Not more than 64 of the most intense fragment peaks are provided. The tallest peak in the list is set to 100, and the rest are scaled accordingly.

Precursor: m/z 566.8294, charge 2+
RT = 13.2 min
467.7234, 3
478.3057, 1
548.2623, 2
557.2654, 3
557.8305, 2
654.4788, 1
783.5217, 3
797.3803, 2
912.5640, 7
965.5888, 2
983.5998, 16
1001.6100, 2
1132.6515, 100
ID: RKKKIEEAM
Match probability: 0.99
Lower-ranked matches: none
Molecular formula: C48H89N15O14S | Calculated mass: 1131.6434 Da | Mass error: +0.7 ppm | Share of listed intensity explained: 91% | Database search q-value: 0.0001 | Protein's organism: Homo sapiens | Neutral mass: 1131.644 Da | Order not fixed by the main ion series: R1-I5
Fragment assignments: 1132.6515 (parent); 983.5998 (b(8)); 912.5640 (b(7)); 783.5217 (b(6)); 965.5888 (b(8)-18); 557.8305 (parent-18^2); 654.4788 (b(5))

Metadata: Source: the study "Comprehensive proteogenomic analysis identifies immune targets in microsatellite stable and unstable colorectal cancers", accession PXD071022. The biological material was derived from Homo sapiens. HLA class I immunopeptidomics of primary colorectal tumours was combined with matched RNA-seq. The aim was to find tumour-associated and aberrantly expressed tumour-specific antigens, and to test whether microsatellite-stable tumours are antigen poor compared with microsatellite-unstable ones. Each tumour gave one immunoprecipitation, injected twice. The peptides were not produced by a protease digestion step. The data come from Orbitrap Ascend.